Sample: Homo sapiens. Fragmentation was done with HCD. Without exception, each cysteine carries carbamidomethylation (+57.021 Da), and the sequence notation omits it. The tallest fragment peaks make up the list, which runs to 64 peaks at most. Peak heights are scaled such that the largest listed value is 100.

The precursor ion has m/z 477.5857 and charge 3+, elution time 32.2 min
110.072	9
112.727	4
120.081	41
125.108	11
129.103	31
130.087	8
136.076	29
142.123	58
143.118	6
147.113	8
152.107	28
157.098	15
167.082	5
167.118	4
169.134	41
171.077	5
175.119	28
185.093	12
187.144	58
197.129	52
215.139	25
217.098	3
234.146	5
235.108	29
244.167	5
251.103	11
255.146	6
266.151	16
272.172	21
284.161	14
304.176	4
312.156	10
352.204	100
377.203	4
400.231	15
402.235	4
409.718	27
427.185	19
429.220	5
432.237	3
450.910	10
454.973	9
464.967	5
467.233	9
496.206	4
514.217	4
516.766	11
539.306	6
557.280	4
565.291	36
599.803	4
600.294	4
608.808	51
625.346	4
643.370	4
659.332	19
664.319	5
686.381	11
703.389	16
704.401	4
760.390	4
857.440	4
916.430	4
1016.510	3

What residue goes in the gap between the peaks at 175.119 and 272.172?
The spacing of 97.053 matches proline (P), whose residue mass is 97.053.

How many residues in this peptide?
It has 12 residues.

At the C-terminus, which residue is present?
Residue: arginine (R).

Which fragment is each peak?
120.081 (imm(F)); 157.098 (internal SP-CO); 167.082 (internal SP-H2O); 175.119 (y1); 185.093 (internal SP); 187.144 (a2); 197.129 (b2-H2O); 215.139 (b2); 255.146 (y2-NH3); 272.172 (y2); 284.161 (b3-H2O); 304.176 (internal FR); 312.156 (internal PVD); 352.204 (y5²⁺); 400.231 (y3); 409.718 (y6²⁺); 427.185 (internal PVDD); 432.237 (internal FRQ); 467.233 (y7²⁺); 516.766 (y8²⁺); 539.306 (y4-NH3); 565.291 (y9²⁺); 599.803 (y10-H2O²⁺); 600.294 (y10-NH3²⁺); 608.808 (y10²⁺); 659.332 (y11²⁺); 686.381 (y5-NH3); 916.430 (y7-NH3)

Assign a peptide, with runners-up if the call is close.
1. LTSPVDDFRQPR (secure)

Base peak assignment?
That peak, m/z 352.204, is y5²⁺: the last 5 residues (FRQPR), charge 2+.